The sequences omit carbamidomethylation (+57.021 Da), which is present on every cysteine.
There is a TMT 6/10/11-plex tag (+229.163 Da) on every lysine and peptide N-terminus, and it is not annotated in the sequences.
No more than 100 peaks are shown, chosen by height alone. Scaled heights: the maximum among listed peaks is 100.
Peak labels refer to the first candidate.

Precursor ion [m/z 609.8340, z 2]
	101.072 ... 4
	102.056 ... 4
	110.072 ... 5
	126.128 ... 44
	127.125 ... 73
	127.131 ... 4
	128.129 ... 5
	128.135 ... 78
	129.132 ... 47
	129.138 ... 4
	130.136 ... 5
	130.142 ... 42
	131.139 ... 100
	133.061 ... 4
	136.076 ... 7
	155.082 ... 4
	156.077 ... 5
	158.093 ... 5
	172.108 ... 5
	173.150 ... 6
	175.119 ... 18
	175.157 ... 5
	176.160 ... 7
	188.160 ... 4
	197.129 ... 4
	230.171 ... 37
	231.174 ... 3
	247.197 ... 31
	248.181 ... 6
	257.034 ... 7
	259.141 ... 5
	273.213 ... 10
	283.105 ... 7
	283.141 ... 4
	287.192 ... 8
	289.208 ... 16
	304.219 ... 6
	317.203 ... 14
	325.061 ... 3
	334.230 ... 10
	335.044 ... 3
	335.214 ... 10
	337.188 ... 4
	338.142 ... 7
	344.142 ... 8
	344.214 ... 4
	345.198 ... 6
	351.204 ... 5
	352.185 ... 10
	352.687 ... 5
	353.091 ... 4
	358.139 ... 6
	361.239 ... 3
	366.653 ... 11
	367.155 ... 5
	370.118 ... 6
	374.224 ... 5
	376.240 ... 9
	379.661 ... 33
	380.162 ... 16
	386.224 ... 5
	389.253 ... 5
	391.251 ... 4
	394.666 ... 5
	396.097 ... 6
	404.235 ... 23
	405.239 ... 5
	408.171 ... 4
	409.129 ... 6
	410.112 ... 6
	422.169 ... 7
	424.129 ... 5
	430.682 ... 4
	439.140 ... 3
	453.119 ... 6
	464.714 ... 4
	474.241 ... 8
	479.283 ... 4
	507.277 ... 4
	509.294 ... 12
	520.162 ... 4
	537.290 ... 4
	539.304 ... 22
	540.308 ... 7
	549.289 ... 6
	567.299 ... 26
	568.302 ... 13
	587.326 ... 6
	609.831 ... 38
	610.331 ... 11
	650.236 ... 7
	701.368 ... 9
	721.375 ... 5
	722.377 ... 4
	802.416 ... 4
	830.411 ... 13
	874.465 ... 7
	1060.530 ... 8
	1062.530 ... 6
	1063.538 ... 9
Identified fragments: 102.056: immonium E; 126.128: tag reporter; 127.125: tag reporter; 127.131: tag reporter; 128.129: tag reporter; 128.135: tag reporter; 129.132: tag reporter; 129.138: tag reporter; 130.136: tag reporter; 130.142: tag reporter; 131.139: tag reporter; 158.093: y1-NH3; 175.119: y1; 230.171: cleaved tag; 231.174: cleaved tag isotope; 259.141: y2-NH3; 317.203: a1; 345.198: b1; 389.253: y3; 474.241: b2; 587.326: b3; 609.831: precursor^2+; 610.331: precursor^2+ isotope; 701.368: b4; 802.416: a5; 830.411: b5; 874.465: y7
Match: DEINELTR [0.90]
Modifications: only the fixed ones; Calculated monoisotopic mass: 1217.6455 Da; Error: +6.5 ppm; Source protein: Keratin, type II cuticular Hb4 (Krt84, Q99M73); Residues: 387-394; Organism: Mus musculus; Precursor neutral mass: 1217.653 Da; Order not fixed by the main ion series: L6-T7

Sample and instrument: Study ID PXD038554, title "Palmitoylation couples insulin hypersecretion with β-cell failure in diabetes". The specimen is from Mus musculus. Proteolytic enzyme: trypsin. Run on Q Exactive HF.